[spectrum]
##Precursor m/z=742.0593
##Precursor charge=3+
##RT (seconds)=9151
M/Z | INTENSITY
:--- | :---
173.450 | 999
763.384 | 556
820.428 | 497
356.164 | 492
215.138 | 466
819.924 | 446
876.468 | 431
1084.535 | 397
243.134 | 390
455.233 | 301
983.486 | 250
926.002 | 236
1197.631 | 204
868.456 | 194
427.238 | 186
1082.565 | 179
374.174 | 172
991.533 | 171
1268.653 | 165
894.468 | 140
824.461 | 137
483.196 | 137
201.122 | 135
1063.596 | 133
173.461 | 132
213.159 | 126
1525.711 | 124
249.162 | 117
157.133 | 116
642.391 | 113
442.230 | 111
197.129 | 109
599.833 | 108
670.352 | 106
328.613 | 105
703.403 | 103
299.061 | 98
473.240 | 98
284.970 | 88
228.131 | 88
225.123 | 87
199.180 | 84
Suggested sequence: ELMVILGEAALTDMDKLYAK
Match confidence: very high
Alternative assignments: -
Formula: C99H166N22O31S2 | Precursor mass error: +1.3 ppm | Intensity explained: 62% | Measured neutral mass: 2223.156 Da | Residues whose order the peaks leave open: E1-L2, G7-E8, M14-K20
Ions assigned:
| m/z | ion |
|---|---|
| 201.122 | y2-NH3 |
| 213.159 | internal VI |
| 215.138 | a2 |
| 225.123 | b2-H2O |
| 243.134 | b2 |
| 356.164 | b3-H2O |
| 374.174 | b3 |
| 455.233 | b4-H2O |
| 473.240 | b4 |
| 670.352 | y12++ |
| 763.384 | y14++ |
| 819.924 | y15++ |
| 820.428 | y15++ isotope |
| 868.456 | y7 |
| 876.468 | y16++ |
| 926.002 | y17++ |
| 983.486 | y8 |
| 1084.535 | y9 |
| 1197.631 | y10 |
| 1268.653 | y11 |

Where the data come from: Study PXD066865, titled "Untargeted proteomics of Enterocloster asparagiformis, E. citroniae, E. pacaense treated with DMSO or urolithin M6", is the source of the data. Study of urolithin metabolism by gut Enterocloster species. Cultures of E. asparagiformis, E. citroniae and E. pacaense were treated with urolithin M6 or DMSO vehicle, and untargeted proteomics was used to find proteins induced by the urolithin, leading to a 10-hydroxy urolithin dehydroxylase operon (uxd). Proteolytic enzyme: trypsin. Acquisition was done on Orbitrap Fusion.